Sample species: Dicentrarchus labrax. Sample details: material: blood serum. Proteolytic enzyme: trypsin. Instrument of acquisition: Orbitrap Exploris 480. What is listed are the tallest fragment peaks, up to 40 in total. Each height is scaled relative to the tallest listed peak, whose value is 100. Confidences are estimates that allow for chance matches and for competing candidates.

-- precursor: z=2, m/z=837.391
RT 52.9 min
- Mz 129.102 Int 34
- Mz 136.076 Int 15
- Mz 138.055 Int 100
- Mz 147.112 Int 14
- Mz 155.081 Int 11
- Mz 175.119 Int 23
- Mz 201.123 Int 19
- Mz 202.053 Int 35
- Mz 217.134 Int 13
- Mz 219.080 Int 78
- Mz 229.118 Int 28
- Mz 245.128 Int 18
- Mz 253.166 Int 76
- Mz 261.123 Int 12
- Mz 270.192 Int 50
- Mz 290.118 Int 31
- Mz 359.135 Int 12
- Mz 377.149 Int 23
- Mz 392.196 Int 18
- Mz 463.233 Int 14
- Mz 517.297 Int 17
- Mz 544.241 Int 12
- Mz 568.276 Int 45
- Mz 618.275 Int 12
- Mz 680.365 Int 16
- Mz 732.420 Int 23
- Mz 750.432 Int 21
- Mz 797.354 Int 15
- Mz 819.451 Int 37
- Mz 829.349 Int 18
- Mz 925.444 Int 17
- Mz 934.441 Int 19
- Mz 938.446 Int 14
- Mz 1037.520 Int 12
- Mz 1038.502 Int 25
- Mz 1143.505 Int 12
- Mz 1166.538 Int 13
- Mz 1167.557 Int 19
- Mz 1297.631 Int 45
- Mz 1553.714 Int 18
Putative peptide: AM[Oxidation]ASPYVEEYKEQL
Match confidence: 99%
Modified residues: oxidation on M2
Bonds covered: 7 of 13
From protein: Apolipoprotein A-I (LOC127362115, A0A8P4GDQ8)
Residues: 203-216
Measured neutral mass: 1672.767 Da
Ions assigned: 136.076 (imm. Y); 155.081 (b2-CH4SO); 219.080 (b2); 290.118 (b3); 359.135 (b4-H2O); 377.149 (b4); 517.297 (y4); 618.275 (internal PYVEE); 680.365 (y5); 938.446 (y7); 1037.520 (y8); 1297.631 (y10)